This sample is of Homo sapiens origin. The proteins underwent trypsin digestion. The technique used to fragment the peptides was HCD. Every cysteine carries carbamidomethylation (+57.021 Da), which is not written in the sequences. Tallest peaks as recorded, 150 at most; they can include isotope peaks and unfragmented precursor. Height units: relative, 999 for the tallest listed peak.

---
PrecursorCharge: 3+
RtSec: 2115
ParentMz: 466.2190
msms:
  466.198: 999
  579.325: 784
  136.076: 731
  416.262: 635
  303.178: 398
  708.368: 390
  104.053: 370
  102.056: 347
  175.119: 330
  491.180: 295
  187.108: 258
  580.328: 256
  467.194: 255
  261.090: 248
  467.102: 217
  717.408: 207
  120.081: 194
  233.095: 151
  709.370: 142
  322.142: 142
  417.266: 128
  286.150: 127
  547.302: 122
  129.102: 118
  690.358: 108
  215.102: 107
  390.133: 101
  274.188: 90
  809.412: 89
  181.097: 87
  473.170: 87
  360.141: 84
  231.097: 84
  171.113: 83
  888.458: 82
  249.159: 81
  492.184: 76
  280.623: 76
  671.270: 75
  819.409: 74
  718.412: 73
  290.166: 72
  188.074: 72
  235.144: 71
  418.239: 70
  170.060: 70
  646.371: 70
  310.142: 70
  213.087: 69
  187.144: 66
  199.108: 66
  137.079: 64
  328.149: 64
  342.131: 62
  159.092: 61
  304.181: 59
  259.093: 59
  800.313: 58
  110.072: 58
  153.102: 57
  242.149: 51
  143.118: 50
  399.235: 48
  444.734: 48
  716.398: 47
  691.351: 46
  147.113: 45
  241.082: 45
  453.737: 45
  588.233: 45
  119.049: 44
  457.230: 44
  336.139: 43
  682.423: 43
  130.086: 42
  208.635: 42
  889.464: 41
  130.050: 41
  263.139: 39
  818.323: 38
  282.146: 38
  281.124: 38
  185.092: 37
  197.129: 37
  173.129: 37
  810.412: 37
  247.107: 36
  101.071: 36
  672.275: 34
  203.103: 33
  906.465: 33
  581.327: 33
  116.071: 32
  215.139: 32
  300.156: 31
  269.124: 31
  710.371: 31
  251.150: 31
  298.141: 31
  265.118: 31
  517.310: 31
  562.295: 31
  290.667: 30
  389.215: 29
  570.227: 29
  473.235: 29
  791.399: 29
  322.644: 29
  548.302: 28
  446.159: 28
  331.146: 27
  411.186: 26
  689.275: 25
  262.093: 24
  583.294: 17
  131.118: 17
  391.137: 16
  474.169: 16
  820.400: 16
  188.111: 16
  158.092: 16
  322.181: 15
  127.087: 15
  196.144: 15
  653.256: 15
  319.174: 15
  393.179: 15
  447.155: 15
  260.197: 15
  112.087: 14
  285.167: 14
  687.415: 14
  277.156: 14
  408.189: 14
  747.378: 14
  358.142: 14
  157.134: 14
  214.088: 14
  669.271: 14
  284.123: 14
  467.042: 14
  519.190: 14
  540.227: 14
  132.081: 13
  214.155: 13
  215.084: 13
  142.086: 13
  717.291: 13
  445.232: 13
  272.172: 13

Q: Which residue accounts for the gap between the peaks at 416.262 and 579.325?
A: The difference is 163.063, which corresponds to tyrosine (Y), residue mass 163.063.

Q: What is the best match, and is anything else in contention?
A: {"MEETPTEYLQR": "99%"}

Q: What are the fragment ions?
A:
  101.07 immonium Q
  102.06 immonium E
  104.05 immonium M
  112.09 immonium R-NH3
  136.08 immonium Y
  137.08 immonium Y isotope
  158.09 y1-NH3
  171.11 int. TP-CO
  175.12 y1
  181.10 int. TP-H2O
  199.11 int. TP
  203.10 int. ET-CO
  208.64 y3++
  213.09 int. ET-H2O
  214.16 int. LQ-CO
  231.10 int. ET
  233.10 a2
  241.08 int. EE-H2O
  242.15 int. LQ
  249.16 int. YL-CO
  259.09 int. EE
  261.09 b2
  262.09 b2 isotope
  277.16 int. YL
  282.15 int. TPT-H2O
  285.17 y2-H2O
  286.15 y2-NH3
  290.17 y4++
  290.67 y4++ isotope
  300.16 int. TPT
  303.18 y2
  304.18 y2 isotope
  310.14 int. ETP-H2O
  328.15 int. ETP
  342.13 int. EET-H2O
  360.14 int. EET
  390.13 b3
  391.14 b3 isotope
  399.24 y3-NH3
  416.26 y3
  417.27 y3 isotope
  444.73 y7-H2O++
  445.23 y7-H2O++ isotope
  453.74 y7++
  473.17 b4-H2O
  474.17 b4-H2O isotope
  491.18 b4
  492.18 b4 isotope
  562.30 y4-NH3
  570.23 b5-H2O
  579.33 y4
  580.33 y4 isotope
  581.33 y4 2nd isotope
  588.23 b5
  671.27 b6-H2O
  672.28 b6-H2O isotope
  689.28 b6
  690.36 y5-H2O
  708.37 y5
  709.37 y5 isotope
  710.37 y5 2nd isotope
  791.40 y6-H2O
  800.31 b7-H2O
  809.41 y6
  810.41 y6 isotope
  818.32 b7
  888.46 y7-H2O
  889.46 y7-H2O isotope
  906.47 y7

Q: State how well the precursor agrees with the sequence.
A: Using the theoretical m/z of 466.2186, one obtains an error of +0.8 ppm.

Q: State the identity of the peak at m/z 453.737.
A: That's y7++ at m/z 453.737, in other words the last 7 residues (PTEYLQR), charge 2+.

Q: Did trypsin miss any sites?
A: The peptide contains none.